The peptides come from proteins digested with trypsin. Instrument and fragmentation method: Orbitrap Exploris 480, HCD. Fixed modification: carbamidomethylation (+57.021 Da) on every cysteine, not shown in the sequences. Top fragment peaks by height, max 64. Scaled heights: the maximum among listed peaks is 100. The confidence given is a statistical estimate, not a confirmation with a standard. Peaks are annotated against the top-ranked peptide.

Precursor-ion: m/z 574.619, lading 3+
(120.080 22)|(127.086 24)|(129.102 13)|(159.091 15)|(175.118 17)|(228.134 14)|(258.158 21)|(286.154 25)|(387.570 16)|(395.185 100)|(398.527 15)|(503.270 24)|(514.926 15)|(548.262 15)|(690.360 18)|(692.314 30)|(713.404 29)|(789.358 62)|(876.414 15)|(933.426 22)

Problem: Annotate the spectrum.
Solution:
159.091 Imm-W
175.118 y1
258.158 a2
286.154 b2
395.185 y7++
548.262 y4
690.360 b6
692.314 y6
789.358 y7
876.414 y8
933.426 y9

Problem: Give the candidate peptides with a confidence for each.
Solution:
#1 VWALYGVGSPGSQMNR [firm, 99%]

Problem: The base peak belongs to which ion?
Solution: m/z 395.185 is identified as y7++, representing the last 7 residues (PGSQMNR), charge 2+.

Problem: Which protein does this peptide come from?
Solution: Piwi domain-containing protein (ppw-2, Q9N585), residues 541 to 556.